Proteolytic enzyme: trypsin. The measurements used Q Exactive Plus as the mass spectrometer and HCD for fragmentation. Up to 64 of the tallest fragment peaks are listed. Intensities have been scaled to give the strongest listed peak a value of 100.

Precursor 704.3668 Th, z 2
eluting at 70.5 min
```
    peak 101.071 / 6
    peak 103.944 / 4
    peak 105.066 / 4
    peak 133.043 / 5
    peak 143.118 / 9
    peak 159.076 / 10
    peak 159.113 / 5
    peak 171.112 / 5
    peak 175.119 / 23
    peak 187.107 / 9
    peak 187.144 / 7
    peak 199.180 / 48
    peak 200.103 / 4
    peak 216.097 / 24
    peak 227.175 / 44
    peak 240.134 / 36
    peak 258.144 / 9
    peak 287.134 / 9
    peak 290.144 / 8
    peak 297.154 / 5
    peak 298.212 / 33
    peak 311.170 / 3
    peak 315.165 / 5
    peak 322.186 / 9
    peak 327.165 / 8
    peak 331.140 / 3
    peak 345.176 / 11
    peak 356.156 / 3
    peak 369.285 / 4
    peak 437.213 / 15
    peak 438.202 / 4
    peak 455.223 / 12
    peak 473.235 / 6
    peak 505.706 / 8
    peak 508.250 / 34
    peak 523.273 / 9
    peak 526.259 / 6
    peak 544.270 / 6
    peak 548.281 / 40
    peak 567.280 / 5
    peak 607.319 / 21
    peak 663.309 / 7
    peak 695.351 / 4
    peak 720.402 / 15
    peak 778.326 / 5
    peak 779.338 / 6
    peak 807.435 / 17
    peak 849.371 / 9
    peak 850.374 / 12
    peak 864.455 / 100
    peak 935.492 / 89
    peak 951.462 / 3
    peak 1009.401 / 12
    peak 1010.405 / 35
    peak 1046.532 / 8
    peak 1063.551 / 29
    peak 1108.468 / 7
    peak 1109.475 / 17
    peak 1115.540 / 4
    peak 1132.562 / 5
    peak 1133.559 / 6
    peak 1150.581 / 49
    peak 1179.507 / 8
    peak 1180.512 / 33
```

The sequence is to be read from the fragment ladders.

Neutral mass 1406.719 Da (precursor m/z 704.3668, 2+).

The y series goes from the C-terminus, and its starting value is water plus a proton (19.018):
y1 175.119: +156.101 = R
y2 290.144: +115.025 = D
y3 437.213: +147.069 = F
y4 508.250: +71.037 = A
y5 607.319: +99.069 = V
y6 720.402: +113.083 = L/I
y7 807.435: +87.033 = S
y8 864.455: +57.020 = G
y9 935.492: +71.037 = A
y10 1063.551: +128.059 = Q
y11 1150.581: +87.030 = S
End of the y ladder to MH+: 257.15 = possibly E + K, or R + T

b series, reading in from the N-terminus, initial value a proton (1.007):
b2 159.076: +158.069 = possibly A + S, or G + T
b3 258.144: +99.068 = V
b4 345.176: +87.032 = S
b5 473.235: +128.059 = Q
b6 544.270: +71.035 = A

So far the sequence reads [158.069]VSQAGSLVAFDR, with masses in place of the unread parts. Read L as L or I.

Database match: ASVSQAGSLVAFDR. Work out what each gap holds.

Gap 158.069 -> AS (158.069)
Whole peptide: calculated 1406.715 Da, measured 1406.719.

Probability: 0.99
Peak annotations: 101.071 is immonium Q, 143.118 is int. VA-CO, 159.076 is b2, 159.113 is int. SV-CO, 171.112 is int. VA, 175.119 is y1, 187.107 is int. SV, 200.103 is int. QA, 216.097 is int. SQ, 240.134 is b3-H2O, 258.144 is b3, 287.134 is int. SQA, 290.144 is y2, 297.154 is int. VSQ-H2O, 315.165 is int. VSQ, 327.165 is b4-H2O, 345.176 is b4, 437.213 is y3, 455.223 is b5-H2O, 473.235 is b5, 508.250 is y4, 523.273 is y10-H2O(2+), 526.259 is b6-H2O, 544.270 is b6, 567.280 is y11-NH3(2+), 607.319 is y5, 720.402 is y6, 807.435 is y7, 864.455 is y8, 935.492 is y9, 1046.532 is y10-NH3, 1063.551 is y10, 1132.562 is y11-H2O, 1133.559 is y11-NH3, 1150.581 is y11